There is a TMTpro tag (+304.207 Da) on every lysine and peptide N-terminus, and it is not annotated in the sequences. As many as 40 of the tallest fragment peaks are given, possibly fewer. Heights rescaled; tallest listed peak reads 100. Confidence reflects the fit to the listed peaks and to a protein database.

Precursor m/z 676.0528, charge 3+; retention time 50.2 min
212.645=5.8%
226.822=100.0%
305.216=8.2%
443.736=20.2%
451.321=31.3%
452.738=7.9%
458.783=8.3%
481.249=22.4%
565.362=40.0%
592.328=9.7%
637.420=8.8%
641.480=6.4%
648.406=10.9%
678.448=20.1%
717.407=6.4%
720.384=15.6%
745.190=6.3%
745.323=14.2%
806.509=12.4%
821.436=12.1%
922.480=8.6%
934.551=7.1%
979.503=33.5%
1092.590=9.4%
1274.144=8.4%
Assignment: SAEQTTGIQQINK
Probability: 99%
PTMs: only the fixed ones; Formula: C74[13C]14H150N20[15N]4O29; Monoisotopic mass: 2025.1352 Da; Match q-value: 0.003; Source protein: Chemotaxis protein (Bd0663, Q6MQ24); Protein's organism: Bdellovibrio bacteriovorus; Neutral mass: 2025.137 Da; Cleavage: one end was not made by the enzyme; Residues the ladder does not order: S1-E3
Peaks accounted for: y(1) (451.321) | y(2) (565.362) | y(3) (678.448) | y(4) (806.509) | b(3) (592.328) | b(4) (720.384) | b(5) (821.436) | b(6) (922.480) | b(7) (979.503) | b(8) (1092.590) | intact tag (305.216)

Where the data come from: Peptides were generated by digestion with trypsin. Tandem mass spectra were obtained on Orbitrap Fusion Lumos.